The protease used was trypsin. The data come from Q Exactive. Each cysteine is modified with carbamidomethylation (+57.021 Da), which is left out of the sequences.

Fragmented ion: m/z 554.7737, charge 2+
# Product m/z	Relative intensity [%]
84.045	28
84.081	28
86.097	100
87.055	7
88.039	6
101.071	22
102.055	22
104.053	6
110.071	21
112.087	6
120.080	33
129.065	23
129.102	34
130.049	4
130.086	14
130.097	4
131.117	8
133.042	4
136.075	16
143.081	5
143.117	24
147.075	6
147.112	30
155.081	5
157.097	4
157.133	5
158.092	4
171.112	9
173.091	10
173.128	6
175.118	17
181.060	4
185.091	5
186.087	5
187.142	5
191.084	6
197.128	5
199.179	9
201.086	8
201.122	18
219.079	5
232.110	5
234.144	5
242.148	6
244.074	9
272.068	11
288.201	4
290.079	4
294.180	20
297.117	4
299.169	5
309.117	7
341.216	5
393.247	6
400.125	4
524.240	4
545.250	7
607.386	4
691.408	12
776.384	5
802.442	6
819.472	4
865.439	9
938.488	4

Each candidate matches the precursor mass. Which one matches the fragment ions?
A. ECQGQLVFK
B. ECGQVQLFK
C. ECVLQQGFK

Option A: ECQGQLVFK.

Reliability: 99%
Marked peaks: 86.097: Imm-L/I; 129.102: y1-H2O; 120.080: Imm-F; 147.112: y1; 84.045: Imm-E-H2O; 84.081: Imm-K-NH3; 101.071: Imm-Q; 102.055: a1; 294.180: y2; 130.086: y1-NH3; 691.408: y6; 272.068: b2-H2O; 802.442: y7-NH3; 393.247: y3; 341.216: internal-QLV; 299.169: internal-GQL; 819.472: y7; 290.079: b2; 133.042: Imm-C(cam); 400.125: b3-H2O